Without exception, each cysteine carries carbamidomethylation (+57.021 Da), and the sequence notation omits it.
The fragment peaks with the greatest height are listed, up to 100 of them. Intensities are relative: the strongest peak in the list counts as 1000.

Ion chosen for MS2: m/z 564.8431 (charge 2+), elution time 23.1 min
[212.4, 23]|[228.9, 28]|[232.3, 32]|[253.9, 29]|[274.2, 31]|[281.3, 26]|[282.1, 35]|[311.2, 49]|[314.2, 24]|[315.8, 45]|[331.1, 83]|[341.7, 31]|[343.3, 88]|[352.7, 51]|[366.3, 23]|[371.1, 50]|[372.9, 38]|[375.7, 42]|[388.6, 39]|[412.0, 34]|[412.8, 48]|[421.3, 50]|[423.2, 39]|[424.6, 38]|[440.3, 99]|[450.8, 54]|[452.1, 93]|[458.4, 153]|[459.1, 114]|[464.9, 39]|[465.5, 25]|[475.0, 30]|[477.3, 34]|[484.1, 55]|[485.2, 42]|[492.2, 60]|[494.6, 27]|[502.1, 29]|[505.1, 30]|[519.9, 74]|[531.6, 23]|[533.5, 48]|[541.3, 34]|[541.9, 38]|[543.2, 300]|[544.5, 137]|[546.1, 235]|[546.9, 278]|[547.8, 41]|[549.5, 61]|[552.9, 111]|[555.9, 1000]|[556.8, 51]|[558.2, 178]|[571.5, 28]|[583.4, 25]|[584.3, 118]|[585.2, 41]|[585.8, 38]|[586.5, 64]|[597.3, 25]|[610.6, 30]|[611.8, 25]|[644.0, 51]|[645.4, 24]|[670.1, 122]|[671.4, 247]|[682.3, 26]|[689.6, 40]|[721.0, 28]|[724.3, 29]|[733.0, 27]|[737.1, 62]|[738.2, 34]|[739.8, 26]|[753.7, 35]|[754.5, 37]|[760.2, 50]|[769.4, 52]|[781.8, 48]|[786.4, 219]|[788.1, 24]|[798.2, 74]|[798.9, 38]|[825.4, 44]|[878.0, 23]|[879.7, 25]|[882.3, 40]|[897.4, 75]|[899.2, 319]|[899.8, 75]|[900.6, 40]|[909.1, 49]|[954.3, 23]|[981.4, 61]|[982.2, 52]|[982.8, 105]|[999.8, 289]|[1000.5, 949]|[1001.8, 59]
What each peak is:
555.9: p-H2O++
1000.5: y(9)
899.2: y(8)
671.4: y(6)
786.4: y(7)
558.2: y(5)
458.4: b(4)
670.1: b(6)
440.3: b(4)-H2O or b(8)-H2O++
343.3: b(3)
331.1: y(3)
Top candidate: KTIDLVQVGR
Confidence: 99%
Modified residues: none
Formula: C49H89N15O15
Monoisotopic mass: 1127.6663 Da
Bond coverage: 7 of 9
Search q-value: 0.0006
Precursor neutral mass: 1127.672 Da

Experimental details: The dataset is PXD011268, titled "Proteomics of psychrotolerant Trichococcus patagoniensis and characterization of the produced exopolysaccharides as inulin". Sample organism: Trichococcus patagoniensis. Experimental condition: strain: DSM 18806T; material: cells; treatment: growth at 30 °C; extract: French press lysate, in-gel tryptic digest; fraction: gel slice c. The protein sample was treated with trypsin for digestion. Instrument = LTQ Orbitrap; fragmentation = CID. Expect fragment mass errors of up to 0.5 m/z.